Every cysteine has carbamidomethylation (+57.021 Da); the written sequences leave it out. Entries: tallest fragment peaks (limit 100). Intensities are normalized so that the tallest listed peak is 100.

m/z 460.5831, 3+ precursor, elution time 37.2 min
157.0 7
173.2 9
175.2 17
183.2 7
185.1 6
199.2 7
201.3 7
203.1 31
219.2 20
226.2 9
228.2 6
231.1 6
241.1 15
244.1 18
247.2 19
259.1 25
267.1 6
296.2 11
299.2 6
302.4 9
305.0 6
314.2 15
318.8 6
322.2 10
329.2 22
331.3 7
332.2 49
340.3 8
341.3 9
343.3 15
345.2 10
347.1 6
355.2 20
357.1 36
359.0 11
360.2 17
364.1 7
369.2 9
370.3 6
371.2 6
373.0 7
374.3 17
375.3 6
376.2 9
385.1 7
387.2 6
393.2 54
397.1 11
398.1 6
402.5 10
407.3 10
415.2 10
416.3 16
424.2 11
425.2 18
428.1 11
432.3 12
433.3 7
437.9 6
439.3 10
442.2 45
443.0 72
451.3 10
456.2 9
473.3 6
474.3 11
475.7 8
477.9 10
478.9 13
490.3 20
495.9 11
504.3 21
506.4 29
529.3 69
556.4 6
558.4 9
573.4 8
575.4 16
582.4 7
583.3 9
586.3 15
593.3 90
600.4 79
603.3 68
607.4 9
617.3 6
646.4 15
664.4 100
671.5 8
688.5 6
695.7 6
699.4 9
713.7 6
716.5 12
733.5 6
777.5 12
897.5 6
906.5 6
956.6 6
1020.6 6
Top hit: VFINEIASLAM(ox)R
Confidence: secure
Mods: oxidation on M11
Calculated monoisotopic mass: 1378.7279 Da
Residues whose order the peaks leave open: V1-F2
Fragment assignments:
y6+: 664.4
y5+: 593.3
b5+ or b11++: 603.3
y3+: 393.2
a3+: 332.2
y4+: 506.4
a2+: 219.2
b2+: 247.2
y1+: 175.2
b3+: 360.2
a5+ or y5-H2O+: 575.4
b5-NH3+: 586.3
b6+: 716.5
y7+: 777.5
b6++: 359.0
b4+: 474.3
y2+: 322.2
y3-NH3+: 376.2
b4-H2O+: 456.2
y8+: 906.5
y9+: 1020.6
b8++: 437.9

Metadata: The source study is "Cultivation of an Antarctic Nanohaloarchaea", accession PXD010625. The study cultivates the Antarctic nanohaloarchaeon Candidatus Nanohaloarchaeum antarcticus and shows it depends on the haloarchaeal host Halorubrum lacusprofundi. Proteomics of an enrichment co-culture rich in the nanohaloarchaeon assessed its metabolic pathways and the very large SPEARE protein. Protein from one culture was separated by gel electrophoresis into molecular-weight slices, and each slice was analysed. Recorded for this sample: run type: fraction series; organism: Candidatus Nanohaloarchaeum antarcticus with Halorubrum lacusprofundi (enrichment co-culture); material: cells (whole cell protein extract); extract: SDS-PAGE gel slice, in-gel trypsin digest; fraction: gel slice 95-175 kDa. Peptides were produced with trypsin as the protease. The instrument was Orbitrap Fusion Lumos. Expect fragment mass errors of up to 0.5 m/z.